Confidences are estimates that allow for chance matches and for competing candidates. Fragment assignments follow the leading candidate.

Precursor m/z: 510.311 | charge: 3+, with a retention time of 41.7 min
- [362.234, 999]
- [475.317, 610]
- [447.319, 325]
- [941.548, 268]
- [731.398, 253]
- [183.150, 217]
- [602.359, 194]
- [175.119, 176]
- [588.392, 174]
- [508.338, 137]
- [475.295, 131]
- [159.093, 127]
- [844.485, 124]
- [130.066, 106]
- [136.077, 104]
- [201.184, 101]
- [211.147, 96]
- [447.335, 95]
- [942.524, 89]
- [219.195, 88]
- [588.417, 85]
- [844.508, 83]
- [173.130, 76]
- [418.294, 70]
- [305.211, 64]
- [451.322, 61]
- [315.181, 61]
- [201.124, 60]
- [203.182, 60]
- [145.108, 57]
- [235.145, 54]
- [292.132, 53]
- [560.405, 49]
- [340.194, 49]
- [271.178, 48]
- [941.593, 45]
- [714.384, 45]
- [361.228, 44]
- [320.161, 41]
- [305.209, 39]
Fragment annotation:
175.119: y1 +R
602.359: y5
731.398: y6 +E
844.485: y7 +L
941.548: y8 +P
362.234: b1 +(+304.21)-G
475.317: b2 +I
588.392: b3 +I
271.178: y2-NH3
714.384: y6-NH3
447.319: a2
560.405: a3
201.124: internal-LS
305.211: intact tag
Hits: {"(+304.21)-GIIPLENLSIR": "90%"}
Mods: an iTRAQ 8-plex tag on the N-terminus | Monoisotopic mass: 1527.9291 Da | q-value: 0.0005

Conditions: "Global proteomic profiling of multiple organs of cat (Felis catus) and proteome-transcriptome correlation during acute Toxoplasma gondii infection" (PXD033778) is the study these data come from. Species of origin: Felis catus. Sample details: time: 7 days post-infection. For digestion, trypsin was used. The instrument was TripleTOF 5600.